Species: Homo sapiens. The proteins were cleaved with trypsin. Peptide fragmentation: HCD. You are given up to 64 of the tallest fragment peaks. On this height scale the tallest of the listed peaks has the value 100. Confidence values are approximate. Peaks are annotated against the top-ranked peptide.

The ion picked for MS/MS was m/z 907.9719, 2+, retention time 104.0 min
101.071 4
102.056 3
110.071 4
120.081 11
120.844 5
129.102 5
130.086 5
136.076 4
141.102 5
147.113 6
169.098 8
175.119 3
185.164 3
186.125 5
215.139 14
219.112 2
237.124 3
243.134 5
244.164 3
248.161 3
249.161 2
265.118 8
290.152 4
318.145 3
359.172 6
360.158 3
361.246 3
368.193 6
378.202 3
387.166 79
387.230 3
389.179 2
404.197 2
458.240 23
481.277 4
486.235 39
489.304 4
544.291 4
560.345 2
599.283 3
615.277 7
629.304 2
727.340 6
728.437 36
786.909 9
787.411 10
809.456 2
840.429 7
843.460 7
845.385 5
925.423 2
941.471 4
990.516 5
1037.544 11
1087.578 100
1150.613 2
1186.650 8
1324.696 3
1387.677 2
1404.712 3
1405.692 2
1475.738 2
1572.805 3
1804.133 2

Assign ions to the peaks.
1087.578 (y10); 387.166 (int. PAW(+31.99)); 486.235 (int. PAW(+31.99)V); 728.437 (y7); 215.139 (a2); 120.081 (imm F); 787.411 (y14++ iso1); 786.909 (y14++); 1186.650 (y11); 169.098 (int. PA); 843.460 (y8); 147.113 (y1); 368.193 (int. PAAQ); 129.102 (y1-H2O); 243.134 (b2); 990.516 (y9); 141.102 (int. PA-CO); 130.086 (y1-NH3); 290.152 (int. W(+31.99)V-CO); 544.291 (y10++); 489.304 (y4); 101.071 (imm Q); 481.277 (int. PAAQI); 361.246 (y3); 360.158 (int. PFD); 1404.712 (y12); 248.161 (y2); 599.283 (int. PFDPAA); 102.056 (a1); 1572.805 (y14); 318.145 (int. W(+31.99)V); 560.345 (y5); 1387.677 (y12-NH3)

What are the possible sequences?
EIPAW(+31.99)VPFDPAAQITK
P(correct): 90%

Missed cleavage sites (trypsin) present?
The peptide contains none.

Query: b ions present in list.
b2.

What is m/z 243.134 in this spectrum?
For m/z 243.134, the assignment is b2: the first 2 residues (EI), charge 1+.